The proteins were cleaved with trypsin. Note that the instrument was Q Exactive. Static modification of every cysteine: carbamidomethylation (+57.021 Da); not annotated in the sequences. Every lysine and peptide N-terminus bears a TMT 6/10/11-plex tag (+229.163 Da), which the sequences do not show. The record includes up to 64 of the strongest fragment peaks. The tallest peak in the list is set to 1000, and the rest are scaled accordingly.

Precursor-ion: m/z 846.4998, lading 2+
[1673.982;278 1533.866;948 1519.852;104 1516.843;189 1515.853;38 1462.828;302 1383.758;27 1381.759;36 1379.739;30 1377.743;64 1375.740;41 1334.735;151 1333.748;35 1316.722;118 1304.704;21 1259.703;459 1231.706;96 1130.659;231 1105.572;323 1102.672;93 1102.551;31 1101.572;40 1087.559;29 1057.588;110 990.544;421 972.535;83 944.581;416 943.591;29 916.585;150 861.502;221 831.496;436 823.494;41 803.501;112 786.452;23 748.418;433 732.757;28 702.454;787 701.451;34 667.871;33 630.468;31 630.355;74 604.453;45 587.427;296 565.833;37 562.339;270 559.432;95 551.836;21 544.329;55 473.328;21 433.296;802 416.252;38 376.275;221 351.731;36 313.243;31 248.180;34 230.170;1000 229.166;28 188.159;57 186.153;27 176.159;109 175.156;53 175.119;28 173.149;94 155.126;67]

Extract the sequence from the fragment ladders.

In neutral form, the 2+ precursor at m/z 846.4998 has a mass of 1690.985 Da.

The y ladder begins at 19.018 (water plus a proton) and is read from the C-terminus:
y1 376.275: +357.257 = K(+229.16)
y2 433.296: +57.021 = G
y3 562.339: +129.043 = E
y4 748.418: +186.079 = W
y5 861.502: +113.084 = L/I
y6 990.544: +129.042 = E
y7 1105.572: +115.028 = D
Subtracting the last y ion from MH+: 586.42 = K(+229.16) with the terminal +229.16

b ions: N-terminus first, starting mass one proton (1.007):
b1 587.427: +586.420 = K(+229.16) with the terminal +229.16
b2 702.454: +115.027 = D
b3 831.496: +129.042 = E
b4 944.581: +113.085 = L/I
b5 1130.659: +186.078 = W
b6 1259.703: +129.044 = E
b7 1316.722: +57.019 = G
Step from the final b ion to the whole peptide (MH+ - H2O): 357.26 = K(+229.16)

Peptide: KDEIWEGK | calculated mass: 1690.986 Da. The steps do not tell L from I, so the letters chosen there are not shown by the ladders.

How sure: 99%
Fragment matches:
intact tag 230.170
y1 376.275
y2 433.296
y3-H2O 544.329
a1 559.432
y3 562.339
b5^2 565.833
b1 587.427
b6^2 630.355
b2 702.454
y4 748.418
a3 803.501
b3 831.496
y5 861.502
a4 916.585
b4 944.581
y6-H2O 972.535
y6 990.544
y7-H2O 1087.559
y7 1105.572
b5 1130.659
a6 1231.706
b6 1259.703
b7 1316.722